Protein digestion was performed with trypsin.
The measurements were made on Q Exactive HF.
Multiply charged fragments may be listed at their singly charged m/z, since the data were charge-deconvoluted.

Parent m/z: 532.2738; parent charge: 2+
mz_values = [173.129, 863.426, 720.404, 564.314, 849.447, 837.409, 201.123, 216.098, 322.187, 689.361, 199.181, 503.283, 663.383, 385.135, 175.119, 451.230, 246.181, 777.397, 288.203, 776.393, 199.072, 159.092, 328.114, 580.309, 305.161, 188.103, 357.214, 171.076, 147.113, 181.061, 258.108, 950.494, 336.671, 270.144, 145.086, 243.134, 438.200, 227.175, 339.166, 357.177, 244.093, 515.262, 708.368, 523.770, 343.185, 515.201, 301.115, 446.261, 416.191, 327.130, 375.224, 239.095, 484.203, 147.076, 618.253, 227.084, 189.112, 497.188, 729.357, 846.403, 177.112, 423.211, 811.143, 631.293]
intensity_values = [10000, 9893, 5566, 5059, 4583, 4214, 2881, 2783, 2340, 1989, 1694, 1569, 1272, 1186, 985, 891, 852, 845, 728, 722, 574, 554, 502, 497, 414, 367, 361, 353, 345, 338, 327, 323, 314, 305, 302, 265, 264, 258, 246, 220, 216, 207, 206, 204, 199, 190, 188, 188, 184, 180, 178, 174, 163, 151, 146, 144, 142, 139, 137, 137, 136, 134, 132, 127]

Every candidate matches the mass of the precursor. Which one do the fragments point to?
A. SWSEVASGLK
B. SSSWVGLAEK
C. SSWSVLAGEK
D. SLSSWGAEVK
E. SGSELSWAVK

The answer is SLSSWGAEVK, option D.

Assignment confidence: very high
Explained peaks: 147.113 y1 | 159.092 imm(W) | 173.129 a2 | 201.123 b2 | 246.181 y2 | 258.108 int(GAE) | 270.144 b3-H2O | 336.671 y6-NH3²⁺ | 357.177 b4-H2O | 357.214 y3-H2O | 375.224 y3 | 423.211 y8-H2O²⁺ | 446.261 y4 | 503.283 y5 | 689.361 y6 | 776.393 y7 | 846.403 y8-NH3 | 863.426 y8